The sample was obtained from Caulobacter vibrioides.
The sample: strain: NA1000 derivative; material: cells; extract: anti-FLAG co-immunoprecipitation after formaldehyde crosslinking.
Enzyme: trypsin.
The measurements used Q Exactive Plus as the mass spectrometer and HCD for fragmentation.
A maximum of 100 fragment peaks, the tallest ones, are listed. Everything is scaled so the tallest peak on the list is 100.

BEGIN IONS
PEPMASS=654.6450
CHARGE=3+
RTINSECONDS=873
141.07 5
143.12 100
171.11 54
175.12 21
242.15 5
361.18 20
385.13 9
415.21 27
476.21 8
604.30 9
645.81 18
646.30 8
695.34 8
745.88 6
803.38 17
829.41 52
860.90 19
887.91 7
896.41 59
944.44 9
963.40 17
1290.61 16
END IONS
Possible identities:
  AVADDTVSMKDPQKDADR (prob. 0.99)
Matched intensity: 92%
Source protein: Ubiquinol-cytochrome c reductase iron-sulfur subunit (CCNA_00505, A0A0H3C5K1)
Position in protein: 94-111
Order not fixed by the main ion series: A1-V2, S8-K10, P12-Q13, A16-D17
Explained peaks: a2 143.12, b2 171.11, y1 175.12, b3 242.15, y3 361.18, y7^2 415.21, y4 476.21, y5 604.30, y11^2 645.81, y12^2 695.34, y13^2 745.88, y14^2 803.38, y7 829.41, y15^2 860.90, y16-NH3^2 887.91, y16^2 896.41, y8 944.44, y11 1290.61